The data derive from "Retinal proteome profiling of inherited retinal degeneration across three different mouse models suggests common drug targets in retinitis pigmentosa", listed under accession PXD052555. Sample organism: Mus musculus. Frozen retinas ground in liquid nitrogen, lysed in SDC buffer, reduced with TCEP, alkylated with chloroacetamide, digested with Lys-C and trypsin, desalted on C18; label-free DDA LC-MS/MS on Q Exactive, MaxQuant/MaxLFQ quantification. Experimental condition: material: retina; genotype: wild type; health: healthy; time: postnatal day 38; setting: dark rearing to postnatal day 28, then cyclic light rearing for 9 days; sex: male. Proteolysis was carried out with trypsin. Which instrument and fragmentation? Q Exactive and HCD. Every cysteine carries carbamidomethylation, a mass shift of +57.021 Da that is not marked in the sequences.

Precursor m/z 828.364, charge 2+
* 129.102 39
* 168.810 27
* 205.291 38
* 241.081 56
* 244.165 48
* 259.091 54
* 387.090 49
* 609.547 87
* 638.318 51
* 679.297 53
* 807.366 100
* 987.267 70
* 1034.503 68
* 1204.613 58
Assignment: EEESFNIQNSM(+15.99)SPK
Conf.: 90%
Modified residues: oxidation on M11 | Molecular formula: C68H106N18O28S | Explained intensity: 52% | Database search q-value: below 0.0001 | Protein's organism: Mus musculus | Precursor neutral mass: 1654.713 Da
Peak annotations:
129.10	y1-18
241.08	b2-18
244.17	y2
259.09	b2
679.30	y6
807.37	y7
1034.50	y9